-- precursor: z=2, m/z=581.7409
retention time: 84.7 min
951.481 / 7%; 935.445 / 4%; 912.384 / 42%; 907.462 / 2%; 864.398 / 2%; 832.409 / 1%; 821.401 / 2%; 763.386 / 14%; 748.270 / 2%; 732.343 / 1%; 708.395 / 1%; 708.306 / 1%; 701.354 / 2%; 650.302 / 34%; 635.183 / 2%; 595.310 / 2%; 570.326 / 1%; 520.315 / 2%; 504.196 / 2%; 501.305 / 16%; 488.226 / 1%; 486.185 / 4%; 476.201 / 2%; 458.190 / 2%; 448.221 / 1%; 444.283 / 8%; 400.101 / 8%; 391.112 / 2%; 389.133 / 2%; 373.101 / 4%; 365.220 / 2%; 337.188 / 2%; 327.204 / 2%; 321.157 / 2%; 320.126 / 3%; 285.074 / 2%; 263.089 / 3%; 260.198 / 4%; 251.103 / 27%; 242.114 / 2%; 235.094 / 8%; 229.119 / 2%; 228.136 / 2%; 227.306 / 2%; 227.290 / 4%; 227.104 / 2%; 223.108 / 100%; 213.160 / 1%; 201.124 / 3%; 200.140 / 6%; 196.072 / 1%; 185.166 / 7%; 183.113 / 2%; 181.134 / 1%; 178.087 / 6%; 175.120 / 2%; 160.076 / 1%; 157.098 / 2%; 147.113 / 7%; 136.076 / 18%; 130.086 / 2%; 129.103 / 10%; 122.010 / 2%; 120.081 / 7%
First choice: SYC(+45.99)IC(+45.99)GPSLK (0.99)
Modifications: methylthio (MMTS) blocking on C3 and methylthio (MMTS) blocking on C5 | Molecular formula: C48H79N11O14S4 | Monoisotopic mass: 1161.4691 Da | Mass error: -1.6 ppm | Backbone bonds with an ion: 7 of 9
Peaks accounted for: 223.108 a2 | 912.384 y8 | 650.302 y6 | 251.103 b2 | 136.076 imm. Y | 501.305 y5 | 763.386 y7 | 129.103 y1-H2O | 444.283 y4 | 235.094 internal C(+45.99)I-CO | 400.101 b3 | 147.113 y1 | 260.198 y2 | 201.124 internal SL | 263.089 internal C(+45.99)I | 130.086 y1-NH3 | 391.112 internal C(+45.99)GPS | 242.114 internal GPS | 183.113 internal SL-H2O

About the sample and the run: Derived from Arabidopsis thaliana. Sample conditions: strain: Col-0; material: seedlings, 7-day-old; extract: streptavidin pull-down of biotinylated proteins, on-bead trypsin digest. Protease used: trypsin. Mass spectrometer Orbitrap Exploris 480, fragmentation HCD.